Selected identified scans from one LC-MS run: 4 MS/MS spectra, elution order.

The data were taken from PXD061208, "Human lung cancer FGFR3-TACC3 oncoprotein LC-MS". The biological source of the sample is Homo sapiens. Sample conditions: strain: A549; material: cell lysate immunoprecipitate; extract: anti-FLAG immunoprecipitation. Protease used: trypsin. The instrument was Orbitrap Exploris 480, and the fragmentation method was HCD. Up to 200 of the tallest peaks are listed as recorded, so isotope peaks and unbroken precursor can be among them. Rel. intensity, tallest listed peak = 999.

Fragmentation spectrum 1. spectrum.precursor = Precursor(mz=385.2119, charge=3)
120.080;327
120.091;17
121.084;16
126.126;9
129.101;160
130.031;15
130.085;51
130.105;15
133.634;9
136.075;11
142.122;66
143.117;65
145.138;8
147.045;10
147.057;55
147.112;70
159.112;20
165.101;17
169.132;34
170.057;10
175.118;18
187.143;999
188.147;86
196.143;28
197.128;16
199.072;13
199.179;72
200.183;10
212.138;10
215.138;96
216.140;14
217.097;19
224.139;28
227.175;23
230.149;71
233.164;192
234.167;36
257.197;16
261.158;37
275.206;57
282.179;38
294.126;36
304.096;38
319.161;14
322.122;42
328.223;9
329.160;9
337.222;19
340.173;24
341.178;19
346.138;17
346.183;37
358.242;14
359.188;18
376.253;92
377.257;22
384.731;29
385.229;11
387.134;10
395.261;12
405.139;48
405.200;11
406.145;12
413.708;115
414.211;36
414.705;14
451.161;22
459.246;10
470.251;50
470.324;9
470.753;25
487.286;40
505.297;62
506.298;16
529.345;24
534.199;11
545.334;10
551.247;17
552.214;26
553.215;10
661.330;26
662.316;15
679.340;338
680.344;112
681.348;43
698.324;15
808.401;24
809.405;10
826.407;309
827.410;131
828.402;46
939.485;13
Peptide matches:
1. TIIFC[+71.0371]ETKK, probability 90%
Annotated peaks: 147.112 y_1+, 275.206 y_2+, 376.253 y_3+, 505.297 y_4+, 679.340 y_5+, 340.173 y_5++, 826.407 y_6+, 413.708 y_6++, 939.485 y_7+, 470.251 y_7++, 215.138 b_2+, 328.223 b_3+, 129.101 y_1-H2O+, 130.085 y_1-NH3+, 257.197 y_2-H2O+, 358.242 y_3-H2O+, 487.286 y_4-H2O+, 661.330 y_5-H2O+, 662.316 y_5-NH3+, 808.401 y_6-H2O+, 197.128 b_2-H2O+, 187.143 a_2+, 199.179 internal II-CO, 212.138 internal TK-H2O, 227.175 internal II, 230.149 internal TK, 233.164 internal IF-CO, 261.158 internal IF, 294.126 internal FC[+71.0371]-CO, 304.096 internal C[+71.0371]E, 322.122 internal FC[+71.0371], 341.178 internal ETK-H2O, 359.188 internal ETK, 387.134 internal C[+71.0371]ET-H2O, 405.139 internal C[+71.0371]ET, 451.161 internal FC[+71.0371]E, 120.080 immonium F, 121.084 immonium F iso1, 130.105 y_1-H2O+ iso1, 188.147 a_2+ iso1, 200.183 internal II-CO iso1, 216.140 b_2+ iso1, 234.167 internal IF-CO iso1, 377.257 y_3+ iso1, 406.145 internal C[+71.0371]ET iso1, 414.211 y_6++ iso1, 470.753 y_7++ iso1, 506.298 y_4+ iso1, 680.344 y_5+ iso1, 681.348 y_5+ iso2, 809.405 y_6-H2O+ iso1, 827.410 y_6+ iso1

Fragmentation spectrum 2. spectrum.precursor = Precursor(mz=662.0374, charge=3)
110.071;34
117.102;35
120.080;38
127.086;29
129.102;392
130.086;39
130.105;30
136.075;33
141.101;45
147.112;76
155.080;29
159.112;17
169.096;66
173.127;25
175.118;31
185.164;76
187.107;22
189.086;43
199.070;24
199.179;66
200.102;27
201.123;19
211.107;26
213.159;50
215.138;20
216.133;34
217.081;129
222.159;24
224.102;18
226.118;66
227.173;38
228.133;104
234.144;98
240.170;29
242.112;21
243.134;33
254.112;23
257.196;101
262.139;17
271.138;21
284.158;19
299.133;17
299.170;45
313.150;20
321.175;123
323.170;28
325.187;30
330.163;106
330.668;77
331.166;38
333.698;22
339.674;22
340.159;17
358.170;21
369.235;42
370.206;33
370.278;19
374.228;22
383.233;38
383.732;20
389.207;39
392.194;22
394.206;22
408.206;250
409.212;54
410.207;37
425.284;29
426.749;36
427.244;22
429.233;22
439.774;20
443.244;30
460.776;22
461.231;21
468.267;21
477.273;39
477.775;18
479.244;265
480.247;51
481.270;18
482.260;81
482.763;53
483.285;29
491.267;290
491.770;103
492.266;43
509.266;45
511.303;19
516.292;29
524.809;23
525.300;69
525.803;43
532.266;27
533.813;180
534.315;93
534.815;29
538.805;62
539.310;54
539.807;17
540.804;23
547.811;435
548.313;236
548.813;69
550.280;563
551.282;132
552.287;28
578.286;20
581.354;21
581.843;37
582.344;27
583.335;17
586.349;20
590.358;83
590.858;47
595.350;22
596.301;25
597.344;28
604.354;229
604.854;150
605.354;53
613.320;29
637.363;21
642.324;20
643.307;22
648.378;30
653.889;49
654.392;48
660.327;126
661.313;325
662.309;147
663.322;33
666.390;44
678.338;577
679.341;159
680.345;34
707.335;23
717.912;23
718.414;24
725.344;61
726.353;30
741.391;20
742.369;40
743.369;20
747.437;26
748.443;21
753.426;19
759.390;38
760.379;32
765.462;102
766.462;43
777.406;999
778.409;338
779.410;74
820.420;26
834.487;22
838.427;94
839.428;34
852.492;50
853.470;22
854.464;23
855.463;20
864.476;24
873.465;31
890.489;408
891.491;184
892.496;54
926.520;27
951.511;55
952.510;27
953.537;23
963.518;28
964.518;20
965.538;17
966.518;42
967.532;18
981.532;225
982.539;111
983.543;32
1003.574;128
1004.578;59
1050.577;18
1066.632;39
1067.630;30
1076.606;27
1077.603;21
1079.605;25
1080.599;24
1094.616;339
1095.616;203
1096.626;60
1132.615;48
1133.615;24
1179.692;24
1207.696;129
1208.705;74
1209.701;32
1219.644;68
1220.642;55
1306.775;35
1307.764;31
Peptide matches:
1. KKPAGPSVSELIVQAASSSK, probability 99%
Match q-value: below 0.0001
Annotated peaks: 147.112 y_1+, 234.144 y_2+, 321.175 y_3+, 408.206 y_4+, 479.244 y_5+, 550.280 y_6+, 678.338 y_7+, 339.674 y_7++, 777.406 y_8+, 389.207 y_8++, 890.489 y_9+, 1003.574 y_10+, 1132.615 y_11+, 1219.644 y_12+, 257.196 b_2+, 129.102 b_2++, 425.284 b_4+, 666.390 b_7+, 333.698 b_7++, 765.462 b_8+, 383.233 b_8++, 852.492 b_9+, 426.749 b_9++, 981.532 b_10+, 491.267 b_10++, 1094.616 b_11+, 547.811 b_11++, 1207.696 b_12+, 604.354 b_12++, 1306.775 b_13+, 653.889 b_13++, 717.912 b_14++, 130.086 y_1-NH3+, 216.133 y_2-H2O+, 461.231 y_5-H2O+, 532.266 y_6-H2O+, 660.327 y_7-H2O+, 759.390 y_8-H2O+, 760.379 y_8-NH3+, 873.465 y_9-NH3+, 240.170 b_2-NH3+, 648.378 b_7-H2O+, 325.187 b_7-NH3++, 374.228 b_8-H2O++, 963.518 b_10-H2O+, 482.260 b_10-H2O++, 1076.606 b_11-H2O+, 538.805 b_11-H2O++, 595.350 b_12-H2O++, 953.537 a_10+, 127.086 internal GP-CO, 141.101 internal PA-CO, 155.080 internal GP, 159.112 internal SV-CO, 169.096 internal PA, 185.164 internal IV-CO, 187.107 internal SV, 189.086 internal SE-CO, 199.070 internal SE-H2O, 199.179 internal LI-CO, 200.102 internal QA, 213.159 internal IV, 215.138 internal EL-CO, 217.081 internal SE, 224.102 internal GPS-H2O, 226.118 internal PAG, 227.173 internal LI, 228.133 internal VQ, 242.112 internal GPS, 243.134 internal EL, 271.138 internal QAA, 284.158 internal PSV, 299.170 internal VQA, 313.150 internal AGPS, 323.170 internal PAGP, 330.163 internal SEL, 358.170 internal QAAS, 370.206 internal VQAA, 429.233 internal VSEL, 509.266 internal PAGPSV, 613.320 internal PSVSEL, 331.166 internal SEL iso1, 383.732 b_8++ iso1, 409.212 y_4+ iso1, 480.247 y_5+ iso1, 482.763 b_10-H2O++ iso1, 491.770 b_10++ iso1, 539.310 b_11-H2O++ iso1, 539.807 b_11-H2O++ iso2, 548.313 b_11++ iso1, 548.813 b_11++ iso2, 551.282 y_6+ iso1, 552.287 y_6+ iso2, 604.854 b_12++ iso1, 605.354 b_12++ iso2, 654.392 b_13++ iso1, 679.341 y_7+ iso1, 680.345 y_7+ iso2, 718.414 b_14++ iso1, 766.462 b_8+ iso1, 778.409 y_8+ iso1, 779.410 y_8+ iso2, 891.491 y_9+ iso1, 892.496 y_9+ iso2, 964.518 b_10-H2O+ iso1, 982.539 b_10+ iso1, 983.543 b_10+ iso2, 1004.578 y_10+ iso1, 1077.603 b_11-H2O+ iso1, 1095.616 b_11+ iso1, 1096.626 b_11+ iso2, 1133.615 y_11+ iso1, 1208.705 b_12+ iso1, 1209.701 b_12+ iso2, 1220.642 y_12+ iso1

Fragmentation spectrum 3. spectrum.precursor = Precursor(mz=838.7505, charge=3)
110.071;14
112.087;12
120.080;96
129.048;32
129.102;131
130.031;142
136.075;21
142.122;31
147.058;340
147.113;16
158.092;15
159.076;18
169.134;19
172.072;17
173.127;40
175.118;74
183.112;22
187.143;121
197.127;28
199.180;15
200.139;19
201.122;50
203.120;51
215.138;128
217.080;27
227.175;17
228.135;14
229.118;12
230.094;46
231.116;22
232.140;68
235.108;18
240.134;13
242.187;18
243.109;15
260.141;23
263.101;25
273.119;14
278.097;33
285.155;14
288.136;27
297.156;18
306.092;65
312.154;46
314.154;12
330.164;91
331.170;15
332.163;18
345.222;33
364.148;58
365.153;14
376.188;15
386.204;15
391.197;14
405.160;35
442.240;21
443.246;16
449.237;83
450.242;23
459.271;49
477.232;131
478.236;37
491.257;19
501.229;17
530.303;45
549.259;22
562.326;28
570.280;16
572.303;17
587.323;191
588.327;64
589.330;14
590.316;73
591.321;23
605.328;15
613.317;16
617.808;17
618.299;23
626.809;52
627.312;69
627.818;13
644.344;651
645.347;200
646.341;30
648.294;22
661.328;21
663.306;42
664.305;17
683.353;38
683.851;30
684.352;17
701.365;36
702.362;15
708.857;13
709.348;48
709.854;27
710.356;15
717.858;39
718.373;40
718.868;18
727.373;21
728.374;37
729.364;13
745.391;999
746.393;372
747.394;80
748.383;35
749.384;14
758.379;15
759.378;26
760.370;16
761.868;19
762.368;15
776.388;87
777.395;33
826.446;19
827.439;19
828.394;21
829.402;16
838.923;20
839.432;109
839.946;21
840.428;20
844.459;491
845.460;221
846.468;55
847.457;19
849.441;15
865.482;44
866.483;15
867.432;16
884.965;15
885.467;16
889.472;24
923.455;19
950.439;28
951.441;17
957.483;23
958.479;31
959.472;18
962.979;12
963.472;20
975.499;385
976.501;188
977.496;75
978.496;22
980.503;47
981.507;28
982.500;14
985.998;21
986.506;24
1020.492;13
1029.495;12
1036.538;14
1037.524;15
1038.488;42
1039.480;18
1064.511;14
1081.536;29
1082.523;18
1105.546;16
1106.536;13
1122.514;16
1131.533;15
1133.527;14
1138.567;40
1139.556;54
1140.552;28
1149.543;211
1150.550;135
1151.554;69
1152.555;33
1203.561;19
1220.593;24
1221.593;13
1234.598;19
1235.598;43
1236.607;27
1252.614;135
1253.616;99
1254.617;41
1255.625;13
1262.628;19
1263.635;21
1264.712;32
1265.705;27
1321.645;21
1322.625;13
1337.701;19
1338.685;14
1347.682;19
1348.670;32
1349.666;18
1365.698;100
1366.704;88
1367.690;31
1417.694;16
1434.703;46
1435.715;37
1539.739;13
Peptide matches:
1. ITDFIKFDTGNLC[+71.0371]MVTGGANLGR, probability 90%
Annotated peaks: 175.118 y_1+, 232.140 y_2+, 345.222 y_3+, 530.303 y_5+, 587.323 y_6+, 644.344 y_7+, 745.391 y_8+, 844.459 y_9+, 975.499 y_10+, 1149.543 y_11+, 1262.628 y_12+, 215.138 b_2+, 330.164 b_3+, 477.232 b_4+, 590.316 b_5+, 865.482 b_7+, 980.503 b_8+, 1138.567 b_10+, 1252.614 b_11+, 626.809 b_11++, 1365.698 b_12+, 683.353 b_12++, 1539.739 b_13+, 158.092 y_1-NH3+, 442.240 y_4-NH3+, 627.312 y_7-NH3+, 826.446 y_9-H2O+, 827.439 y_9-NH3+, 957.483 y_10-H2O+, 958.479 y_10-NH3+, 1131.533 y_11-H2O+, 197.127 b_2-H2O+, 312.154 b_3-H2O+, 572.303 b_5-H2O+, 963.472 b_8-NH3+, 1234.598 b_11-H2O+, 1235.598 b_11-NH3+, 617.808 b_11-H2O++, 618.299 b_11-NH3++, 1347.682 b_12-H2O+, 1348.670 b_12-NH3+, 761.868 b_13-NH3++, 187.143 a_2+, 449.237 a_4+, 1337.701 a_12+, 159.076 internal TG, 172.072 internal GN, 173.127 internal VT-CO, 183.112 internal VT-H2O, 200.139 internal NL-CO, 201.122 internal VT, 203.120 internal MV-CO, 217.080 internal TD, 228.135 internal NL, 231.116 internal MV, 235.108 internal DF-CO, 242.187 internal IK, 243.109 internal GAN, 260.141 internal LC[+71.0371]-CO, 263.101 internal DF, 273.119 internal TGN, 278.097 internal C[+71.0371]M-CO, 285.155 internal GNL, 288.136 internal LC[+71.0371], 306.092 internal C[+71.0371]M, 314.154 internal MVT-H2O, 332.163 internal MVT, 364.148 internal TDF, 376.188 internal DFI, 386.204 internal TGNL, 391.197 internal KFD, 405.160 internal C[+71.0371]MV, 112.087 immonium R-NH3, 120.080 immonium F, 331.170 b_3+ iso1, 365.153 internal TDF iso1, 450.242 a_4+ iso1, 478.236 b_4+ iso1, 588.327 y_6+ iso1, 589.330 y_6+ iso2, 591.321 b_5+ iso1, 645.347 y_7+ iso1, 683.851 b_12++ iso1, 684.352 b_12++ iso2, 746.393 y_8+ iso1, 747.394 y_8+ iso2, 762.368 b_13-NH3++ iso1, 845.460 y_9+ iso1, 846.468 y_9+ iso2, 866.483 b_7+ iso1, 976.501 y_10+ iso1, 977.496 y_10+ iso2, 978.496 y_10+ iso3, 981.507 b_8+ iso1, 1150.550 y_11+ iso1, 1151.554 y_11+ iso2, 1152.555 y_11+ iso3, 1236.607 b_11-NH3+ iso1, 1253.616 b_11+ iso1, 1254.617 b_11+ iso2, 1255.625 b_11+ iso3, 1263.635 y_12+ iso1, 1349.666 b_12-NH3+ iso1, 1366.704 b_12+ iso1

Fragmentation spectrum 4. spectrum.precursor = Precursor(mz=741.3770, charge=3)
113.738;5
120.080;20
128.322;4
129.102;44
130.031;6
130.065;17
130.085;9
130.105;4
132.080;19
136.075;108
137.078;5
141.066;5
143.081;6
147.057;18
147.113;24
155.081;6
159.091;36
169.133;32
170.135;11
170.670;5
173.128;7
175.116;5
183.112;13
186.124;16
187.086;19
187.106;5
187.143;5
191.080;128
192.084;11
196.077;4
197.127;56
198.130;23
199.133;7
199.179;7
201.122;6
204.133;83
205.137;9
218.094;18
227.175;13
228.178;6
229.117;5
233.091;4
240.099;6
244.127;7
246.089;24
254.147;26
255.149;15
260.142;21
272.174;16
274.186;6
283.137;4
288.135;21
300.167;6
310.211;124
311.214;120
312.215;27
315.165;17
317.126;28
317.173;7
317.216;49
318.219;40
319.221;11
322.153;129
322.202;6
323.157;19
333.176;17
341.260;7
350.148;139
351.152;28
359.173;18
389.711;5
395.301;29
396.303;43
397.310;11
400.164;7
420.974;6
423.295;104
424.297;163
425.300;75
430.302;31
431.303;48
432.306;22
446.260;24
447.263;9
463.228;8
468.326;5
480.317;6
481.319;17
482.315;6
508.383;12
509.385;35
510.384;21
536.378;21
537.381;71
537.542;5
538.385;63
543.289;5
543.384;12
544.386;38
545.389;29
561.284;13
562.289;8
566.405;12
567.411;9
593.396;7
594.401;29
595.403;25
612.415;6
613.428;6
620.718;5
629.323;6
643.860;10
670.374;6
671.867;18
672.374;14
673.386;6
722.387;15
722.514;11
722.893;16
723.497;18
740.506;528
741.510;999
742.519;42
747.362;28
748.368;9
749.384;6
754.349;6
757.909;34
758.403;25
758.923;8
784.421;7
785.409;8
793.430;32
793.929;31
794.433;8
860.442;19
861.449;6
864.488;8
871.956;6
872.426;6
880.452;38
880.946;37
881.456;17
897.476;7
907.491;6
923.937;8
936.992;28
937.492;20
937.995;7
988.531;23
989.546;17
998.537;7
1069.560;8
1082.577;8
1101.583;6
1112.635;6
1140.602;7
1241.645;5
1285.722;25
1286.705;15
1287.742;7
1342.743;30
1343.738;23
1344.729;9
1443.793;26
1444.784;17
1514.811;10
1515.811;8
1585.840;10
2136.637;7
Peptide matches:
1. YWLC[+71.0371]AATGPSIKIWDLEGK, probability 90%
Annotated peaks: 147.113 y_1+, 204.133 y_2+, 333.176 y_3+, 446.260 y_4+, 561.284 y_5+, 747.362 y_6+, 860.442 y_7+, 988.531 y_8+, 1285.722 y_11+, 1342.743 y_12+, 671.867 y_12++, 1443.793 y_13+, 722.387 y_13++, 1514.811 y_14+, 757.909 y_14++, 1585.840 y_15+, 793.430 y_15++, 880.452 y_16++, 936.992 y_17++, 350.148 b_2+, 463.228 b_3+, 129.102 y_1-H2O+, 130.085 y_1-NH3+, 186.124 y_2-H2O+, 187.106 y_2-NH3+, 315.165 y_3-H2O+, 749.384 y_14-NH3++, 784.421 y_15-H2O++, 322.153 a_2+, 244.127 internal AAT, 317.126 internal C[+71.0371]AA, 359.173 internal LC[+71.0371]A, 543.289 internal KIWD, 136.075 immonium Y, 159.091 immonium W, 137.078 immonium Y iso1, 205.137 y_2+ iso1, 323.157 a_2+ iso1, 351.152 b_2+ iso1, 447.263 y_4+ iso1, 562.289 y_5+ iso1, 672.374 y_12++ iso1, 722.893 y_13++ iso1, 748.368 y_6+ iso1, 793.929 y_15++ iso1, 794.433 y_15++ iso2, 861.449 y_7+ iso1, 880.946 y_16++ iso1, 881.456 y_16++ iso2, 937.492 y_17++ iso1, 937.995 y_17++ iso2, 1343.738 y_12+ iso1, 1515.811 y_14+ iso1